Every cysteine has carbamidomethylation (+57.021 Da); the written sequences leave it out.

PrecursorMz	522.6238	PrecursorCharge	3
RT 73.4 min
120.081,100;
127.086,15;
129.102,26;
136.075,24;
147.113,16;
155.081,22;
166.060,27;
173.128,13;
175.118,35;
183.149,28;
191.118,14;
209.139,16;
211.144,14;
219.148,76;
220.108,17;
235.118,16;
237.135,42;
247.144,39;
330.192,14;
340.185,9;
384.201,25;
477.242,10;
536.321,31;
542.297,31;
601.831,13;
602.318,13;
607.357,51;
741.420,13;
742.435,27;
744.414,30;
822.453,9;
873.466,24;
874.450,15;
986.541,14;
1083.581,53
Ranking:
#1 VFVHPLEHATFLR - 0.99
Modifications: none
Monoisotopic mass: 1564.8514 Da
Precursor error: -1.2 ppm
Bond coverage: 8 of 12
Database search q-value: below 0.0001
Taxon: Rattus norvegicus
Order not shown by the fragments: V1-F2, V3-H4, T10-L12
Matched peaks: 175.118 -> y1, 536.321 -> y4, 607.357 -> y5, 744.414 -> y6, 873.466 -> y7, 986.541 -> y8, 1083.581 -> y9, 542.297 -> y9++, 247.144 -> b2, 822.453 -> b7, 601.831 -> y10-H2O++, 602.318 -> y10-NH3++, 219.148 -> a2, 183.149 -> internal-PL-CO, 209.139 -> internal-VH-CO, 211.144 -> internal-PL, 235.118 -> internal-HP, 237.135 -> internal-VH, 340.185 -> internal-PLE, 384.201 -> internal-FVH, 477.242 -> internal-HPLE, 120.081 -> immonium F

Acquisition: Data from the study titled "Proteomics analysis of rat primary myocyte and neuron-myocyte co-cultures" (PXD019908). The specimen is from Rattus norvegicus. Proteolysis: trypsin. Instrument for these spectra: Q Exactive.